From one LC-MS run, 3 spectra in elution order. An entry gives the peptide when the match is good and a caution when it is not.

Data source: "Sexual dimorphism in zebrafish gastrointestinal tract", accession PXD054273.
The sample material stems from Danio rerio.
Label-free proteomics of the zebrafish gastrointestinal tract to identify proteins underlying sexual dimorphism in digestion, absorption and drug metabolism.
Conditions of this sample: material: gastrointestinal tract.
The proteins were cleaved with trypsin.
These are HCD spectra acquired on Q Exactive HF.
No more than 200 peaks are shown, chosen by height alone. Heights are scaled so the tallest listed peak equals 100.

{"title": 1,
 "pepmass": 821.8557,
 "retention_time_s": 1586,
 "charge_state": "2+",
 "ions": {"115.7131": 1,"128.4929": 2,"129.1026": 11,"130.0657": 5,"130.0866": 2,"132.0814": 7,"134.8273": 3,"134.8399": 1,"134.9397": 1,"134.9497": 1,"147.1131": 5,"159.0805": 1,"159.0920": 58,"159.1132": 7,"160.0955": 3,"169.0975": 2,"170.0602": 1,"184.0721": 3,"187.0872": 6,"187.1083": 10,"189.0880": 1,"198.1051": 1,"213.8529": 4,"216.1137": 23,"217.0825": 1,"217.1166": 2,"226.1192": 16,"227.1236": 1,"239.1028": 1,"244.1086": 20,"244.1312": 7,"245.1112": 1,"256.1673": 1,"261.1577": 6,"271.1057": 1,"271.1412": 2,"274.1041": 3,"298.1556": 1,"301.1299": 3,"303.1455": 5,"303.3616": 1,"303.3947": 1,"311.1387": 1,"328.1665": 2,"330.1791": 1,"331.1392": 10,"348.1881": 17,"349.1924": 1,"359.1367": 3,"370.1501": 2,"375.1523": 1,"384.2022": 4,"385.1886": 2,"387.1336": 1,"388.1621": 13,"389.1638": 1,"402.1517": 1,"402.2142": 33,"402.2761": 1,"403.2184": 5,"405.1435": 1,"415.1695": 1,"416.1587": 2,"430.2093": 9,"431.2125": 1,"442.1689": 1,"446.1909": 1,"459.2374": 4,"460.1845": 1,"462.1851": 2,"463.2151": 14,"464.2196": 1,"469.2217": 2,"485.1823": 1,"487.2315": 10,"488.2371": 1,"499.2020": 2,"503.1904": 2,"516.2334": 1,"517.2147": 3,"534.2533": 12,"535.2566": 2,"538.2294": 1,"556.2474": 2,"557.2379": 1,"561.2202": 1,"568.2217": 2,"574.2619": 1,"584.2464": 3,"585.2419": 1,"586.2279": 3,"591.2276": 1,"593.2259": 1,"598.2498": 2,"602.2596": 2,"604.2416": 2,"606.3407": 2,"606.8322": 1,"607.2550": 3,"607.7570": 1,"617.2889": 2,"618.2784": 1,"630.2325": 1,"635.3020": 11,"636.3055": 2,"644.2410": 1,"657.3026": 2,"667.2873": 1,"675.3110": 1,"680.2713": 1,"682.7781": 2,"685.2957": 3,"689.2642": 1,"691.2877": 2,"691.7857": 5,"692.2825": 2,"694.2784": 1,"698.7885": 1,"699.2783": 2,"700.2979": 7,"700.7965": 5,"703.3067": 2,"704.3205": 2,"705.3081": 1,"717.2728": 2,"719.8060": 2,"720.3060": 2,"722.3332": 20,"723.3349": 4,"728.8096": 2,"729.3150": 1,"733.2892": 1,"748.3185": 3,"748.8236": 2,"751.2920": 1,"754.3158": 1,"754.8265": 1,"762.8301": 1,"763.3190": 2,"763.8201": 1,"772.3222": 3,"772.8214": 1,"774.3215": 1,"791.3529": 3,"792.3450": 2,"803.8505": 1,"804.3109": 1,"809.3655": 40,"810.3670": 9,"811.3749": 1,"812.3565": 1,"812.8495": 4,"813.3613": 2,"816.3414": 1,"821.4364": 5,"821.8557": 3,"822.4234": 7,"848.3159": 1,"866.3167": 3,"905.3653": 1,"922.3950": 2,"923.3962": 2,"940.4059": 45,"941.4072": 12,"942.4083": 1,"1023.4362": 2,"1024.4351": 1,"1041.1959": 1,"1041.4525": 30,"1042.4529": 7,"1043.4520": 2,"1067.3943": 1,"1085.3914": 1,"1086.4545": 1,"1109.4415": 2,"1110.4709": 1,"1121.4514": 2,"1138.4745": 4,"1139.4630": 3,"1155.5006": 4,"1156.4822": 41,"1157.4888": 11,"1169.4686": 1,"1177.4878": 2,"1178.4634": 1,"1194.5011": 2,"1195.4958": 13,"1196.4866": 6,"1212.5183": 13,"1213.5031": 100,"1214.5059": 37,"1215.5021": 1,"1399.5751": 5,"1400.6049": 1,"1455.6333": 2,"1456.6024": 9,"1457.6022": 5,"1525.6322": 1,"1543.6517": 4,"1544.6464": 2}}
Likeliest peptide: VSGWGN[Deamidated]TMSSTADSNK - 99%
Mods: deamidation on N6
Formula: C66H103N19O28S
Explained intensity: 81%
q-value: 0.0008
Observed mass: 1641.697 Da
Fragment matches:
- y1+, 147.1131
- y2+, 261.1577
- y3+, 348.1881
- y4+, 463.2151
- y5+, 534.2533
- y6+, 635.3020
- y7+, 722.3332
- y8+, 809.3655
- y9+, 940.4059
- y10+, 1041.4525
- y11+, 1156.4822
- y12+, 1213.5031
- y12++, 607.2550
- y13+, 1399.5751
- y13++, 700.2979
- y14+, 1456.6024
- y14++, 728.8096
- y15++, 772.3222
- b2+, 187.1083
- b3+, 244.1312
- b4+, 430.2093
- b5+, 487.2315
- b6+, 602.2596
- b7+, 703.3067
- y1-H2O+, 129.1026
- y1-NH3+, 130.0866
- y3-H2O+, 330.1791
- y4-NH3+, 446.1909
- y6-H2O+, 617.2889
- y6-NH3+, 618.2784
- y7-H2O+, 704.3205
- y7-NH3+, 705.3081
- y8-H2O+, 791.3529
- y8-NH3+, 792.3450
- y9-H2O+, 922.3950
- y10-H2O+, 1023.4362
- y11-H2O+, 1138.4745
- y11-NH3+, 1139.4630
- y12-H2O+, 1195.4958
- y12-H2O++, 598.2498
- y13-H2O++, 691.2877
- y13-NH3++, 691.7857
- y14-H2O++, 719.8060
- y15-H2O+, 1525.6322
- y15-H2O++, 763.3190
- b2-H2O+, 169.0975
- b3-H2O+, 226.1192
- b5-H2O+, 469.2217
- b6-H2O+, 584.2464
- b7-H2O+, 685.2957
- b8-H2O+, 816.3414
- a2+, 159.1132
- a4+, 402.2142
- a5+, 459.2374
- a6+, 574.2619
- a7+, 675.3110
- prec-H2O++, 812.8495
- prec++, 821.8557
- ST internal, 189.0880
- GW-CO internal, 216.1137
- N[Deamidated]T internal, 217.0825
- GW internal, 244.1086
- GN[Deamidated]T internal, 274.1041
- GWG internal, 301.1299
- SGW internal, 331.1392
- WGN[Deamidated] internal, 359.1367
- STAD internal, 375.1523
- SGWG internal, 388.1621
- GN[Deamidated]TM internal, 405.1435
- GWGN[Deamidated] internal, 416.1587
- WGN[Deamidated]T internal, 460.1845
- imm. W, 159.0920
- imm. W 13C, 160.0955
- GW-CO internal 13C, 217.1166
- b3-H2O+ 13C, 227.1236
- GW internal 13C, 245.1112
- y3+ 13C, 349.1924
- SGWG internal 13C, 389.1638
- a4+ 13C, 403.2184
- b4+ 13C, 431.2125
- y4+ 13C, 464.2196
- b5+ 13C, 488.2371
- y5+ 13C, 535.2566
- y12++ 13C, 607.7570
- y6+ 13C, 636.3055
- y13-NH3++ 13C, 692.2825
- y13++ 13C, 700.7965
- y14-H2O++ 13C, 720.3060
- y7+ 13C, 723.3349
- y14++ 13C, 729.3150
- y15-H2O++ 13C, 763.8201
- y15++ 13C, 772.8214
- y8+ 13C, 810.3670
- y8+ 13C2, 811.3749
- y9-H2O+ 13C, 923.3962
- y9+ 13C, 941.4072
- y9+ 13C2, 942.4083
- y10-H2O+ 13C, 1024.4351
- y10+ 13C, 1042.4529
- y10+ 13C2, 1043.4520
- y11+ 13C, 1157.4888
- y12+ 13C, 1214.5059
- y12+ 13C2, 1215.5021
- y14+ 13C, 1457.6022

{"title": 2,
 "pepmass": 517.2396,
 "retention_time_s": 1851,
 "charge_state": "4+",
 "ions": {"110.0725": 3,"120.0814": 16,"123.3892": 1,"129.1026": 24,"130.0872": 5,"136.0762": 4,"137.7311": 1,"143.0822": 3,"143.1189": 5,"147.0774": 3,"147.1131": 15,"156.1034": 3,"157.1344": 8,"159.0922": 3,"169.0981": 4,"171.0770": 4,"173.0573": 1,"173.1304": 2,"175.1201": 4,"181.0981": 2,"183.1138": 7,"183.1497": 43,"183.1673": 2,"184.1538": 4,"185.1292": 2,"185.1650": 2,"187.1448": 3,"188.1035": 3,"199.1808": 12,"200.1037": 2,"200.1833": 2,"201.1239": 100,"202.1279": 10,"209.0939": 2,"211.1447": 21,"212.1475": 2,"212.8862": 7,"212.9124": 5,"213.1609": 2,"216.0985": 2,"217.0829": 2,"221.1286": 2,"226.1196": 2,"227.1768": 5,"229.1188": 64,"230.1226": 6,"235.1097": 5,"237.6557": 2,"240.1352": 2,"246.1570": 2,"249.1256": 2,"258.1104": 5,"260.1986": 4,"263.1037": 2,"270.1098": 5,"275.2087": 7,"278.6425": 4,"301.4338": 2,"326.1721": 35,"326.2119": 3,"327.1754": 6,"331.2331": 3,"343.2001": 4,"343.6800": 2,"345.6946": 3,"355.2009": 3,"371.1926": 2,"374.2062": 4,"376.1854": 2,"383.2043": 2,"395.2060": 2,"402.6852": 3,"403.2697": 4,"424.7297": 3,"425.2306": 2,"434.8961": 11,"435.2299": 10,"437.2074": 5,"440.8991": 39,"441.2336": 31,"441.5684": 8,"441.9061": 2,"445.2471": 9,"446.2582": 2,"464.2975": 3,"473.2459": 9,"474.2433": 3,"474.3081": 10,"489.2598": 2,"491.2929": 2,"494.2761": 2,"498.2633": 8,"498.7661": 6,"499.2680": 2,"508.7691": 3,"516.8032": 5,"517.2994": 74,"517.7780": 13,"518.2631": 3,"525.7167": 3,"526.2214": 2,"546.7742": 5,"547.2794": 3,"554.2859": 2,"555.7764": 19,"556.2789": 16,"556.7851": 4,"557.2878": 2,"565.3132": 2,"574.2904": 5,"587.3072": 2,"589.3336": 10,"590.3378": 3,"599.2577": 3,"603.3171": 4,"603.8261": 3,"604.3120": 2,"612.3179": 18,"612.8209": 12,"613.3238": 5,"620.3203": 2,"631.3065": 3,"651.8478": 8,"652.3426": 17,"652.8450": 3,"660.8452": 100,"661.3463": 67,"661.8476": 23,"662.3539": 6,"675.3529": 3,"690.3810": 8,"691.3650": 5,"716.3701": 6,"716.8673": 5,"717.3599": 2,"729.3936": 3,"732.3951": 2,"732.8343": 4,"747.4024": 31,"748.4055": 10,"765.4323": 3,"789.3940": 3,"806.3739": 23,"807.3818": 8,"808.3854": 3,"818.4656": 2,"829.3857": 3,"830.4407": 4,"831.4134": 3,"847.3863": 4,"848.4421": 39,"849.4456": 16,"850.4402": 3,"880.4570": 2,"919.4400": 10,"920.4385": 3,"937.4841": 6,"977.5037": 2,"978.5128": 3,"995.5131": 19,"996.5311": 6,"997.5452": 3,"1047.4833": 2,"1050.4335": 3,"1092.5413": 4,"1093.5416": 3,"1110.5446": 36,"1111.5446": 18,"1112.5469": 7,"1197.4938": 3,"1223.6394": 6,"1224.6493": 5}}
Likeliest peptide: not identified
Observed mass: 2064.929 Da

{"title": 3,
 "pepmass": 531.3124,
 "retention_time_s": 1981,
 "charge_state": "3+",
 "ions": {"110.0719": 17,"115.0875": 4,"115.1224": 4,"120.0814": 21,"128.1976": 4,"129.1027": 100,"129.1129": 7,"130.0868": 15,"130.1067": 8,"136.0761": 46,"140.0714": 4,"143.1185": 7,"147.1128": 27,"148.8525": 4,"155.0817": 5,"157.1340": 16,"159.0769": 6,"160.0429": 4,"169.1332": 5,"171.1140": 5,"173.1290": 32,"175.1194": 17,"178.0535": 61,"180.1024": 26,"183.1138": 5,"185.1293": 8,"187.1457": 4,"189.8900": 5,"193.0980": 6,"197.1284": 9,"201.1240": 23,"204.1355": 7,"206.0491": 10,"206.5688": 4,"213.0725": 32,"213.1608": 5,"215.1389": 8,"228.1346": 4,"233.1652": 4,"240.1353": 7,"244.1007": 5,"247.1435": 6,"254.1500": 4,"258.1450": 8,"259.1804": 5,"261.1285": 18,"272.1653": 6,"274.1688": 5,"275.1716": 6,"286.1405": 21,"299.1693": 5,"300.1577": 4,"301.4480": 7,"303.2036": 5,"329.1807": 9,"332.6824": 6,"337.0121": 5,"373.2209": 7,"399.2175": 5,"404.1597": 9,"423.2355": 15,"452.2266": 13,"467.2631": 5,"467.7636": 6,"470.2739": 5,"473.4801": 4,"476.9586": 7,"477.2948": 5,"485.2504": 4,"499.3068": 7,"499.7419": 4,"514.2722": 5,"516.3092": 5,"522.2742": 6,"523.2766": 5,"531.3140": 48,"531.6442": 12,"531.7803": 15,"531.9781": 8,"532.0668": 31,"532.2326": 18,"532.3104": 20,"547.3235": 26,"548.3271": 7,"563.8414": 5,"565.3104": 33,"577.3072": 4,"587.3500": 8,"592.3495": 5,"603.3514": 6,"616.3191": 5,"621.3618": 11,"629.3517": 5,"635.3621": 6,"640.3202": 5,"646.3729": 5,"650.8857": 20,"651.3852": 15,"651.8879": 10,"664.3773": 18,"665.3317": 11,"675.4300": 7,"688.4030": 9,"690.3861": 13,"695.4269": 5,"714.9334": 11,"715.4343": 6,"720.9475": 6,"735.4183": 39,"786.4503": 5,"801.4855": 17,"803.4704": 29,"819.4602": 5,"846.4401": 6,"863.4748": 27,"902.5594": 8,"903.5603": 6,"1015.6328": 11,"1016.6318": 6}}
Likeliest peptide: YKVE[Carbamidomethyl]IVQKPFGVK - 70%
Observed mass: 1590.915 Da
Fragment matches:
- y1+, 147.1128
- y3+, 303.2036
- y5+, 547.3235
- y5++, 274.1688
- y6+, 675.4300
- y7+, 803.4704
- y8+, 902.5594
- y9+, 1015.6328
- y11++, 650.8857
- y12++, 714.9334
- y12+++, 476.9586
- b4+, 577.3072
- b5+, 690.3861
- y1-H2O+, 129.1027
- y1-NH3+, 130.0868
- y7-NH3+, 786.4503
- y10-H2O++, 592.3495
- b3-H2O+, 373.2209
- prec+++, 531.3140
- imm. F, 120.0814
- imm. Y, 136.0761
- y1-H2O+ 13C, 130.1067
- y12+++ 13C, 477.2948
- prec+++ 13C, 531.6442
- prec+++ 13C2, 531.9781
- y5+ 13C, 548.3271
- y11++ 13C, 651.3852
- y11++ 13C2, 651.8879
- y12++ 13C, 715.4343
- y8+ 13C, 903.5603
- y9+ 13C, 1016.6318